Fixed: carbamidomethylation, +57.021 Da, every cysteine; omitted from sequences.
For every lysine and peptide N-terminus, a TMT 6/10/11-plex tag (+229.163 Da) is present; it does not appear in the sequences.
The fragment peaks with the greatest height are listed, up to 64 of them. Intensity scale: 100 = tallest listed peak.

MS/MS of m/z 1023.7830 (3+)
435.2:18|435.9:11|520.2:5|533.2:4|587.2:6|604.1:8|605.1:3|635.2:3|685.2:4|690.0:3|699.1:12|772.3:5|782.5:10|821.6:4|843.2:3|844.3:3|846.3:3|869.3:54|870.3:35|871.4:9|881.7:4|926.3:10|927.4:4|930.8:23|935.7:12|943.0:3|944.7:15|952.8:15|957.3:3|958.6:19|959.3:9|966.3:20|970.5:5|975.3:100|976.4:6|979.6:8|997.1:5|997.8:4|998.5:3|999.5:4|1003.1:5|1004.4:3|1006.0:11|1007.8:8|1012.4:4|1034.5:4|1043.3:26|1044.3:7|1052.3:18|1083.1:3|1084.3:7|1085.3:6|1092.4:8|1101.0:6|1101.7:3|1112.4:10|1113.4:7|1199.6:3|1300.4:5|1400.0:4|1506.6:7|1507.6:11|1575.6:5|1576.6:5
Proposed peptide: DQPDGTSLS[+79.9663]PAQS[+79.9663]PSQSQPPAACTPR
Estimated confidence: 80%
Other contenders: DQPDGTSLS[+79.9663]PAQSPS[+79.9663]QSQPPAACTPR, 10%; DQPDGTS[+79.9663]LSPAQS[+79.9663]PSQSQPPAACTPR, 5%
The peaks do not settle the modification site.
Measured neutral mass: 3068.327 Da
Explained peaks for the first candidate:
435.2:18 y8^2|435.9:11 unassigned|520.2:5 unassigned|533.2:4 y4|587.2:6 y5-17|604.1:8 y5|605.1:3 y5 M+1|635.2:3 unassigned|685.2:4 b4|690.0:3 unassigned|699.1:12 y13^2|772.3:5 y7|782.5:10 y14^2|821.6:4 unassigned|843.2:3 b6|844.3:3 unassigned|846.3:3 y15^2|869.3:54 y8|870.3:35 y8 M+1|871.4:9 unassigned|881.7:4 unassigned|926.3:10 unassigned|927.4:4 unassigned|930.8:23 y17^2|935.7:12 unassigned|943.0:3 unassigned|944.7:15 b16-98^2|952.8:15 unassigned|957.3:3 unassigned|958.6:19 unassigned|959.3:9 unassigned|966.3:20 unassigned|970.5:5 unassigned|975.3:100 unassigned|976.4:6 unassigned|979.6:8 unassigned|997.1:5 unassigned|997.8:4 unassigned|998.5:3 unassigned|999.5:4 unassigned|1003.1:5 unassigned|1004.4:3 unassigned|1006.0:11 unassigned|1007.8:8 unassigned|1012.4:4 unassigned|1034.5:4 unassigned|1043.3:26 b8|1044.3:7 b8 M+1|1052.3:18 b18-98^2|1083.1:3 unassigned|1084.3:7 y10|1085.3:6 y10 M+1|1092.4:8 unassigned|1101.0:6 unassigned|1101.7:3 unassigned|1112.4:10 b9-98|1113.4:7 b9-98 M+1|1199.6:3 unassigned|1300.4:5 unassigned|1400.0:4 unassigned|1506.6:7 b12|1507.6:11 unassigned|1575.6:5 b13-98|1576.6:5 b13-98 M+1

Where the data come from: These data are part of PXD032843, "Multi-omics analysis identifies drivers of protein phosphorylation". The biological source of the sample is Mus musculus. Conditions of this sample: strain: Collaborative Cross strains (mixed in multiplex); material: liver; treatment: fasted 6 hours; extract: Fe-NTA phosphopeptide enrichment; multiplexed samples: male and female mice of 58 Collaborative Cross strains plus pooled reference. Digestion was done with trypsin. Which fragmentation method? CID. The fragment scans are low resolution (about ±0.5 m/z).